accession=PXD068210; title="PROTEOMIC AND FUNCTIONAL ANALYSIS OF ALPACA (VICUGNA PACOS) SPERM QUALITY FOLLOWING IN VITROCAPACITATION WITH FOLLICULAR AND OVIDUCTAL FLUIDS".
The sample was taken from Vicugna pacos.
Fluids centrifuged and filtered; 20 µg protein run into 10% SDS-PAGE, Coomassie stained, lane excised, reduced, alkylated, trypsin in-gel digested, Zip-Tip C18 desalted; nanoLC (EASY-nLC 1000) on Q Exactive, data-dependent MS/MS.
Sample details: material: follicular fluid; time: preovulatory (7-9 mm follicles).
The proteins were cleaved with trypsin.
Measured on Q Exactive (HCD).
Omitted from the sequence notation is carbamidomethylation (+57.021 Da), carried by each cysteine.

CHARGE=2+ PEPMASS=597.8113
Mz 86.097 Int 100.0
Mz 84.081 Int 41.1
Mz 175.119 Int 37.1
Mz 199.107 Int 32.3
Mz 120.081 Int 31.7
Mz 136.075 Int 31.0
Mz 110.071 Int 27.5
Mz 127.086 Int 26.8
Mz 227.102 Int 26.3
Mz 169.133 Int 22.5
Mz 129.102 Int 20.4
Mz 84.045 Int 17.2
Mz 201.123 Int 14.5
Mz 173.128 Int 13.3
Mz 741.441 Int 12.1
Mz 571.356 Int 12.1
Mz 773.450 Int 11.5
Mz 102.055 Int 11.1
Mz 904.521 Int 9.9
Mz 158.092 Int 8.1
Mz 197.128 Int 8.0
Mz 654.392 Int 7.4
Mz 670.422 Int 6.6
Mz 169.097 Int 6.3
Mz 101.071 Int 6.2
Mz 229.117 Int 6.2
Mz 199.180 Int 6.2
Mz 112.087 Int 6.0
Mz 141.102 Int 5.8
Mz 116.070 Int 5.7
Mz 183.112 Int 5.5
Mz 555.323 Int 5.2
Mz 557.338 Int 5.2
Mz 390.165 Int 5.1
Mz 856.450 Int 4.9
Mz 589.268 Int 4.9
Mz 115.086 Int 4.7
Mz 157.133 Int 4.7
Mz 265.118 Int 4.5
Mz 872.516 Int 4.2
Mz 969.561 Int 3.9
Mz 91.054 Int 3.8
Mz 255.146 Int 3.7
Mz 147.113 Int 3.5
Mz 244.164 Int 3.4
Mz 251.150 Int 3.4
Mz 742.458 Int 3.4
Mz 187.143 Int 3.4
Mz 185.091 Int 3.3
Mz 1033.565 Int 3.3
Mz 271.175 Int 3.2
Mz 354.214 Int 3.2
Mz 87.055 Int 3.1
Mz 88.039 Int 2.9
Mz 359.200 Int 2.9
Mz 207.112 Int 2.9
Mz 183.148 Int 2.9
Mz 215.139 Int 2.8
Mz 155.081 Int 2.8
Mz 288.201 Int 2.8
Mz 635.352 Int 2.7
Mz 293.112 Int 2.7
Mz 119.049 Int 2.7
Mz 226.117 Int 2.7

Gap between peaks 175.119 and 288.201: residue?
The residue mass of leucine or isoleucine (L/I) is 113.084, which matches the gap of 113.082.

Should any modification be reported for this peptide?
Yes. The peptide carries the following: oxidation on M8.

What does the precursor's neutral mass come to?
The value is 1193.608 Da, the product of (m/z − 1.00728) and 2.

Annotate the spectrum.
m/z 175.119: y1 +R
m/z 288.201: y2 +L
m/z 635.352: y5 +SLM[Oxidation]
m/z 227.102: b2 +PE
m/z 390.165: b3 +Y
m/z 158.092: y1-17
m/z 271.175: y2-17
m/z 571.356: y5-64
m/z 670.422: y6-64
m/z 359.200: y6-17^2+
m/z 904.521: y8-64
m/z 1033.565: y9-64
m/z 199.107: a2
m/z 84.045: imm. E-18
m/z 86.097: imm. L/I
m/z 102.055: imm. E
m/z 112.087: imm. R-17
m/z 136.075: imm. Y

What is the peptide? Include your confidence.
1) PEYAVSLM[Oxidation]LR (98%)